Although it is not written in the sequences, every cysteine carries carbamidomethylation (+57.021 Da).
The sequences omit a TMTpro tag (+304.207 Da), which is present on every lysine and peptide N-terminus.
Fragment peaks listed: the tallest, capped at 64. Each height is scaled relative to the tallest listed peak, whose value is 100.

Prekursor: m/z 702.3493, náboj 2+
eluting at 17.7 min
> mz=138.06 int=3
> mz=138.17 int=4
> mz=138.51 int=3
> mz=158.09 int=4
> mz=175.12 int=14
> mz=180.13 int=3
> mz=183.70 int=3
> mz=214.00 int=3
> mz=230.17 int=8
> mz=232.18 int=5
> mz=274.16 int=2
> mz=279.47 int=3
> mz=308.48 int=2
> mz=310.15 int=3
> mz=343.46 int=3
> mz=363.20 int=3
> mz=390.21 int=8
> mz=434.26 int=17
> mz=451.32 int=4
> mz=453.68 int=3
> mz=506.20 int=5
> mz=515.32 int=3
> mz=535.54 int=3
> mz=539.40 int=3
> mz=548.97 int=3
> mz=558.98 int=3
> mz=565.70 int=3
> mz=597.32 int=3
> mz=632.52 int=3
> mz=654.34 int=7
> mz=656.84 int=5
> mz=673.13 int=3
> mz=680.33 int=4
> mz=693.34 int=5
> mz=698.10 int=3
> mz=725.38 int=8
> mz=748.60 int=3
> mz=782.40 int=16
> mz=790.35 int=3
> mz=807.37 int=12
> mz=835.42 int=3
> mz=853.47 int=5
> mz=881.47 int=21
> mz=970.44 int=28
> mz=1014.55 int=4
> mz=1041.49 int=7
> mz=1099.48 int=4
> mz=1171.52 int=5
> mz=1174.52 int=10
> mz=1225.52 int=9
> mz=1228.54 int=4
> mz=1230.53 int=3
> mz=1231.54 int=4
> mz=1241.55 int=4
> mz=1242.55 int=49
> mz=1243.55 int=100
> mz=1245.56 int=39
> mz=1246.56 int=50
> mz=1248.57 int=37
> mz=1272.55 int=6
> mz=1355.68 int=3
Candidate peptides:
- EYGAGVCSTR | high, 99%
Modified residues: only the fixed ones; Monoisotopic mass: 1402.6836 Da; Error: +0.4 ppm; Explained intensity: 27%; Cleavages seen: 8 of 9; From protein: Serine palmitoyltransferase 2 (Sptlc2, P97363); Species: Mus musculus; Precursor neutral mass: 1402.684 Da; Residues the ladder does not order: S8-T9
Matched peaks:
175.12	y1
363.20	y3
807.37	y8
970.44	y9
434.26	b1
597.32	b2
654.34	b3
725.38	b4
782.40	b5
881.47	b6
1041.49	b7
158.09	y1-NH3
506.20	y4-NH3
790.35	y8-NH3
853.47	a6
693.34	precursor-H2O²⁺

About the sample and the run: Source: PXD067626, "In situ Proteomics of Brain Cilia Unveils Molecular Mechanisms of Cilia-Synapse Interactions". Organism of origin: Mus musculus. The sample: extract: streptavidin-enriched biotinylated proteins; fraction: fraction 3. Digestion of the proteins employed trypsin. Fragmentation was carried out by HCD.